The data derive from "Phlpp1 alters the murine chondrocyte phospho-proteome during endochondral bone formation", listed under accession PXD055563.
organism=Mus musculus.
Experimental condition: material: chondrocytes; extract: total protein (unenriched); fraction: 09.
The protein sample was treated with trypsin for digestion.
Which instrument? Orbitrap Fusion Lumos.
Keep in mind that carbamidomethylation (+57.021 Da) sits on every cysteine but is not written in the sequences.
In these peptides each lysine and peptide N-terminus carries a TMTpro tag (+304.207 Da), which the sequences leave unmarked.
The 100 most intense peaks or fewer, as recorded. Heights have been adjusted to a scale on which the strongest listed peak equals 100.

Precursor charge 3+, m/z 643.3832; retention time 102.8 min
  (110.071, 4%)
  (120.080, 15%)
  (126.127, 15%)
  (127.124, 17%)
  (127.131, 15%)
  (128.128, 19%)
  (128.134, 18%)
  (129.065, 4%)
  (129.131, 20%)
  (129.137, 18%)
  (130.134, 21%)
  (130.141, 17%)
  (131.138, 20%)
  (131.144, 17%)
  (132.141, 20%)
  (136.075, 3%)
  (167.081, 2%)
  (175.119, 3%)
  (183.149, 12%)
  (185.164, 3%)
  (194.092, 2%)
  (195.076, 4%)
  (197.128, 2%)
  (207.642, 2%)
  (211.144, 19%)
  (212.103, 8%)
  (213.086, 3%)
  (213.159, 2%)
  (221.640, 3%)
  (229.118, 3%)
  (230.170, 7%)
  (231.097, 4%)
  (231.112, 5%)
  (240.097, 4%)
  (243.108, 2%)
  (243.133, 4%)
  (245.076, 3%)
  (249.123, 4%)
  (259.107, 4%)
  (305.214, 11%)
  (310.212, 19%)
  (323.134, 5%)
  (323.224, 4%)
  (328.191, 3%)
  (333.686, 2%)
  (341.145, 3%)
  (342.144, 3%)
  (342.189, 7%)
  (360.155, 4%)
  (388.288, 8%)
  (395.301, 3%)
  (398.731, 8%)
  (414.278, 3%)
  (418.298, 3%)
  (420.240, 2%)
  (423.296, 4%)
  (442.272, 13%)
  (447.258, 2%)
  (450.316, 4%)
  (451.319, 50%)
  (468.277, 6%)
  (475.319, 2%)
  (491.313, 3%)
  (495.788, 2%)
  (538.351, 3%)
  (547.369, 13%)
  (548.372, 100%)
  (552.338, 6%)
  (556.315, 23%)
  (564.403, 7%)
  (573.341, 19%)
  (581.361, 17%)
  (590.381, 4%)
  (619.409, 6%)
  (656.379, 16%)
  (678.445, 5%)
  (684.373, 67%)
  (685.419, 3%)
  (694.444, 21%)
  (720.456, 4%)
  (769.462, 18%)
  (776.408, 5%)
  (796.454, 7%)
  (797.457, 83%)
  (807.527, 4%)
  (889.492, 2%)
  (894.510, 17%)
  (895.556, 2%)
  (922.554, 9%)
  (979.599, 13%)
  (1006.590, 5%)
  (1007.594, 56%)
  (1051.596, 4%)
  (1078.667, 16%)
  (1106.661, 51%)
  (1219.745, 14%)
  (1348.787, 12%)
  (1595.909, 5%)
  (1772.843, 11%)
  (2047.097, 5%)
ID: YLILDEAQNIK (very likely, 90%)
Modified residues: only the fixed ones | Chemical formula: C76[13C]14H148N16[15N]4O25 | Calculated monoisotopic mass: 1927.1276 Da | Precursor error: +0.1 ppm | Intensity explained: 31% | Backbone bonds with an ion: 9 of 10 | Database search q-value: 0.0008
Peak assignments: 126.127 reporter ion, 127.124 reporter ion, 127.131 reporter ion, 128.128 reporter ion, 128.134 reporter ion, 129.131 reporter ion, 129.137 reporter ion, 130.134 reporter ion, 130.141 reporter ion, 131.138 reporter ion, 131.144 reporter ion, 132.141 reporter ion, 136.075 imm(Y), 305.214 whole tag, 451.319 y1, 468.277 b1, 564.403 y2, 581.361 b2, 678.445 y3, 694.444 b3, 807.527 b4, 922.554 b5, 1006.590 y6, 1051.596 b6